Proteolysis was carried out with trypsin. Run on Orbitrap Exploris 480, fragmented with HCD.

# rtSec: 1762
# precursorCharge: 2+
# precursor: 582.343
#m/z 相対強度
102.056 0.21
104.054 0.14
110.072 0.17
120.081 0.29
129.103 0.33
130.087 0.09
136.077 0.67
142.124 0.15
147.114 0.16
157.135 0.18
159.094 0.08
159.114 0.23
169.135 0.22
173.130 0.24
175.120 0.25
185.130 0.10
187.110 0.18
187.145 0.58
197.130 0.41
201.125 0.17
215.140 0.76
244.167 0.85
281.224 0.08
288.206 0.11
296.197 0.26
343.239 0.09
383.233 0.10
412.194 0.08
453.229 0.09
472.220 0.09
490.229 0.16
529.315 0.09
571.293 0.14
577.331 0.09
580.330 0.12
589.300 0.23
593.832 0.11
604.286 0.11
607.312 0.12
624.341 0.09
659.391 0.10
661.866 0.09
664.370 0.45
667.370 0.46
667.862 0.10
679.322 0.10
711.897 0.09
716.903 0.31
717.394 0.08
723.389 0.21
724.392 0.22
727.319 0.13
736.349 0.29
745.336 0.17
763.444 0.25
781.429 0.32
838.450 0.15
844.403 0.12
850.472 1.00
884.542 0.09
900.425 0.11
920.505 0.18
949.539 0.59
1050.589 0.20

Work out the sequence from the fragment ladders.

The neutral mass of the precursor (m/z 582.343, 2+) is 1162.671 Da.

y-ion ladder, read starting at the C-terminus, from H2O plus a proton (19.018):
y1 147.114: +128.096 = K
y2 244.167: +97.053 = P
y3 343.239: +99.072 = V
y(n) 664.370: +321.131 = an unread stretch
y(n) 763.444: +99.074 = V
y(n) 850.472: +87.028 = S
y(n) 949.539: +99.067 = V
y(n) 1050.589: +101.050 = T
How far from the last y ion to MH+? 113.09 = L/I

b series (read from the N-terminus; start 1.007, a proton):
b2 215.140: +214.133 = a gap consistent with L/I + T
b(n) 920.505: +705.365 = an unread stretch
Spacing between the final b ion and MH+ minus water: 225.16 = a gap consistent with K + P

So far the sequence reads LTVSV[321.131]VPK, with masses in place of the unread parts. L = Leu or Ile.

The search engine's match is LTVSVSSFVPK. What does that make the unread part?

SSF weighs 321.132, for the gap of 321.131.
Total: 1162.660 Da calculated, 1162.671 Da from the precursor.

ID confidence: 99%
Assigned peaks: 120.081 (immonium F); 129.103 (y1-H2O); 130.087 (y1-NH3); 147.114 (y1); 159.114 (VS-CO internal); 173.130 (TV-CO internal); 187.110 (VS internal); 187.145 (a2); 197.130 (b2-H2O); 201.125 (TV internal); 215.140 (b2); 244.167 (y2); 296.197 (b3-H2O); 343.239 (y3); 383.233 (b4-H2O); 664.370 (y6); 763.444 (y7); 850.472 (y8); 920.505 (b9); 949.539 (y9); 1050.589 (y10)
Probable second peptide in the scan: ESGRWEVYGPEMFR (3+), giving 175.120 (y1); 453.229 (y3); 679.322 (y5); 736.349 (y6); 844.403 (b7)